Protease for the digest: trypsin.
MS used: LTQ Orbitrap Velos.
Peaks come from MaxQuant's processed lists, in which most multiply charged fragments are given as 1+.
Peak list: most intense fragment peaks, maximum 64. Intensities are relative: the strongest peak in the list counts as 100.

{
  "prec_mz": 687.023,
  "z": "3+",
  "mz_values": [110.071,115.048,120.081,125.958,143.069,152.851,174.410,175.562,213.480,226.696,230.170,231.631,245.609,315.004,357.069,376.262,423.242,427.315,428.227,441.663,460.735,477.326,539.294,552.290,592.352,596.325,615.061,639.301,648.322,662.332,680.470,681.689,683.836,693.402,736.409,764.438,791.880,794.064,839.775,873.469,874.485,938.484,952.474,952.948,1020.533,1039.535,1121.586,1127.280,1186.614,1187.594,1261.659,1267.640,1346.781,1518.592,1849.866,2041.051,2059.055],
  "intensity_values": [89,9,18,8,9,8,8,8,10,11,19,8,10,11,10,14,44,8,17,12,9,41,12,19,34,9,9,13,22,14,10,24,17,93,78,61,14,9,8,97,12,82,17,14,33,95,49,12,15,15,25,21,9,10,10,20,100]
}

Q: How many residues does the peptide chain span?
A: A total of 13 residues.

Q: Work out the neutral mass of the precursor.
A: Computed: 2058.047 Da. Method: (m/z − 1.00728) × 3.

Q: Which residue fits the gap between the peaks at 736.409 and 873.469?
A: A difference of 137.060 is observed; it matches histidine (H), residue mass 137.059.

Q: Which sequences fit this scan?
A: [TMT6plex]-EIYTHFTC[Propionamide]ATDTK[TMT6plex] (very high)

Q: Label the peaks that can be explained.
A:
477.326 y2
592.352 y3
693.402 y4
764.438 y5
938.484 y6
1039.535 y7
1186.614 y8
662.332 y9(2+)
736.409 b4
873.469 b5
1020.533 b6
1121.586 b7
648.322 b8(2+)
683.836 b9(2+)
791.880 b11(2+)
460.735 y6-18(2+)
428.227 b5-18(2+)
552.290 b7-18(2+)
2059.055 precursor
110.071 immonium H
120.081 immonium F
230.170 tag ion

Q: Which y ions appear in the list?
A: y2, y3, y4, y5, y6, y7, y8 and y9.

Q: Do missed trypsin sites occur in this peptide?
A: Missed cleavages: none.

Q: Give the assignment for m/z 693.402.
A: m/z 693.402 is y4: the last 4 residues (TDTK), charge 1+.